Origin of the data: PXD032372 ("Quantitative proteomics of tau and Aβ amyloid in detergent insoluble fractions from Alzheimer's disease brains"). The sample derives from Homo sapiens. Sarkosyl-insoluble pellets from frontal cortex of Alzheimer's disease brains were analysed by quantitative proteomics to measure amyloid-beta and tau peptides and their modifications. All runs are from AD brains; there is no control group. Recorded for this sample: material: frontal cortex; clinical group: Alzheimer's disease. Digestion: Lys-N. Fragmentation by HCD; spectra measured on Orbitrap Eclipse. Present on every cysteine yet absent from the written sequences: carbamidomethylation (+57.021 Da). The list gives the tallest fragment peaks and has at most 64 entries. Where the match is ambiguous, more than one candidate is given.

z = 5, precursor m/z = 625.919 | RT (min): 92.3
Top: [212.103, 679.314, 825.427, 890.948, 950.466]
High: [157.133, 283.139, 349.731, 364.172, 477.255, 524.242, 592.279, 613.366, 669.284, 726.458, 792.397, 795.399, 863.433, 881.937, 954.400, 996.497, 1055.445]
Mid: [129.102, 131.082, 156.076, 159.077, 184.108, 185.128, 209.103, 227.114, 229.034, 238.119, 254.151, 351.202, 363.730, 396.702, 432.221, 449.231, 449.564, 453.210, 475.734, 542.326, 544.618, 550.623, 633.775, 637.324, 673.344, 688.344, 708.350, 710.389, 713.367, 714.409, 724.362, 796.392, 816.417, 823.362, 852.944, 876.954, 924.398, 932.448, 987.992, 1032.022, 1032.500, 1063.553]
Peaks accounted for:
- b2²⁺, 129.102
- int. SA-CO, 131.082
- y1, 156.076
- int. AL-CO, 157.133
- int. SA, 159.077
- int. PN-CO, 184.108
- int. AL, 185.128
- y2-H2O, 209.103
- int. PN, 212.103
- y2, 227.114
- int. PNA, 283.139
- b7²⁺, 363.730
- y3, 364.172
- y7²⁺, 396.702
- y8²⁺, 432.221
- y13³⁺, 449.231
- y13³⁺ M+1, 449.564
- int. SDLH, 453.210
- y9²⁺, 475.734
- y4, 477.255
- b5, 542.326
- b16³⁺, 550.623
- y5, 592.279
- b6, 613.366
- y13²⁺, 673.344
- y6, 679.314
- b20³⁺, 688.344
- b14²⁺, 710.389
- b7, 726.458
- y7, 792.397
- b24³⁺, 816.417
- b16²⁺, 825.427
- y8, 863.433
- b17-H2O²⁺, 881.937
- b17²⁺, 890.948
- y9-H2O, 932.448
- y9, 950.466
- b19-NH3²⁺, 987.992
- b19²⁺, 996.497
- b20²⁺, 1032.022
- y10, 1063.553
Interpretation: KKVADALTN(deam)AVAHVDDMPNALSALSDLHAH
Confidence: fairly confident
Chemical formula: C134H217N39O45S
Bonds covered: 18 of 29
Protein match: Hemoglobin subunit alpha (HBA1, P69905)
Protein positions: 61-90
Protein's organism: Homo sapiens